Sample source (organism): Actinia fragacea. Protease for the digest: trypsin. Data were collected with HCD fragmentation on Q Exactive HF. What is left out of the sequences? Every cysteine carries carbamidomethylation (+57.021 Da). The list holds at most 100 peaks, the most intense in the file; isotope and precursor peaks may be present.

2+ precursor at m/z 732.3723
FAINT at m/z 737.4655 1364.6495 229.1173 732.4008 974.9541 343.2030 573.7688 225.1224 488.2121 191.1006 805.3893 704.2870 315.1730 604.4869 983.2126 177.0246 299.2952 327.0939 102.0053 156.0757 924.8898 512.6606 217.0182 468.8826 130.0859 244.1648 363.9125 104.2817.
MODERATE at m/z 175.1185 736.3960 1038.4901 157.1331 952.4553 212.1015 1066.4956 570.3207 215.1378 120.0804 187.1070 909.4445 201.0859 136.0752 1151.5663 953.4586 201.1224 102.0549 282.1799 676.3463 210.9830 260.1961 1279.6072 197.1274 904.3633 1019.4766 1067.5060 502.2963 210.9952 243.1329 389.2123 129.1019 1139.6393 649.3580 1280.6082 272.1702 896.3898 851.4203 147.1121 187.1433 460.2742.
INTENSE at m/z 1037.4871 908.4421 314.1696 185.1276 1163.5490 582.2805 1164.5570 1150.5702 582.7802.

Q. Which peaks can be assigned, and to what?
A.
1037.4871,y9
908.4421,y8
314.1696,b3
185.1276,b2
1150.5702,y10
175.1185,y1
736.3960,y6
1038.4901,y9 13C
157.1331,a2
215.1378,int. EI-CO
120.0804,immonium F
909.4445,y8 13C
201.0859,int. AE
1151.5663,y10 13C
102.0549,immonium E
1279.6072,y11
1019.4766,y9-H2O
502.2963,y4
243.1329,int. EI
389.2123,y3
649.3580,y5
1280.6082,y11 13C
851.4203,y7
225.1224,int. EI-H2O
315.1730,b3 13C

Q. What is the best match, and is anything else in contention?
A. LAEIEGDSFIVDR (near certain, 99%)

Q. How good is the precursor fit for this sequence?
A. Compared with the calculated m/z (732.3725), the error amounts to -0.2 ppm.

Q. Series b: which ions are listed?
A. b2 and b3.